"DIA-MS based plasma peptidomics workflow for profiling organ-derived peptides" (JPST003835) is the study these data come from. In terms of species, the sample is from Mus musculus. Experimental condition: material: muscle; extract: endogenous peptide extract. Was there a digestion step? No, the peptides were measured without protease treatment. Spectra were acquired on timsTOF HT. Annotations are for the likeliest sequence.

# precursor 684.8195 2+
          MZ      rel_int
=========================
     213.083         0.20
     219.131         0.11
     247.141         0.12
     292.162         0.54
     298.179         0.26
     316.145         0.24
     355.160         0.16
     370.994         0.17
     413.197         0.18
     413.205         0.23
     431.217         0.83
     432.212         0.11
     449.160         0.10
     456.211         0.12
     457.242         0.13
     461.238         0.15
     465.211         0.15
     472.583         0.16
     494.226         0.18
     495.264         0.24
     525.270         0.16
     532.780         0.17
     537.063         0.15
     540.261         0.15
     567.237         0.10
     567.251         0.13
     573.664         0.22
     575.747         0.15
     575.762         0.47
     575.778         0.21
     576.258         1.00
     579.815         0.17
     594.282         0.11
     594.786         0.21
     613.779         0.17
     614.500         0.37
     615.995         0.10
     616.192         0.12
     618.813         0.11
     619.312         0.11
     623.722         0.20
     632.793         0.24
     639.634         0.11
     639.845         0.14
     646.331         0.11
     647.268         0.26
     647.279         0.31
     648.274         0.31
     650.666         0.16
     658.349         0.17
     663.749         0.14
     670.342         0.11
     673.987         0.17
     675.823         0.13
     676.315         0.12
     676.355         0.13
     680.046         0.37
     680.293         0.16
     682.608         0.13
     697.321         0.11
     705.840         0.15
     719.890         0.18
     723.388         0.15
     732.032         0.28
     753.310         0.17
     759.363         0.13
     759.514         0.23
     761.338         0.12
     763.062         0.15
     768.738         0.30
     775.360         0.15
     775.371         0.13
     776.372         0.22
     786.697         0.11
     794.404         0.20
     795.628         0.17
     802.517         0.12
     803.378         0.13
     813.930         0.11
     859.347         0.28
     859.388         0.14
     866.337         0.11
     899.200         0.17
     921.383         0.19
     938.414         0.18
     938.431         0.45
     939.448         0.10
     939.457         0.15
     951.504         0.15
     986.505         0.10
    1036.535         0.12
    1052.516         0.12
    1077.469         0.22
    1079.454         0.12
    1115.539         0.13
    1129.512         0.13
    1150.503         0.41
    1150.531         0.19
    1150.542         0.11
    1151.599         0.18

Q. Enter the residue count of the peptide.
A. It has 11 residues.

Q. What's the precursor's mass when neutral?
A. It comes to 1367.624 Da, via (m/z − 1.00728) × 2.

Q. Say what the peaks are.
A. [(576.258, "y5-H2O"), (431.217, "y4"), (292.162, "b2"), (575.762, "b9++"), (938.431, "b7"), (1150.503, "b9"), (647.268, "internal-PQEEY"), (316.145, "y3-H2O"), (413.205, "y4-H2O"), (1077.469, "y9"), (594.786, "y10-NH3++"), (921.383, "b7-NH3"), (355.160, "internal-PQE"), (775.360, "b6"), (675.823, "p-H2O++"), (676.315, "p-NH3++"), (219.131, "y2"), (594.282, "y5"), (646.331, "b5"), (567.237, "b9-NH3++")]

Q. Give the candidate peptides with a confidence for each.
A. YKPQEEYPDLS
Confidence: very strong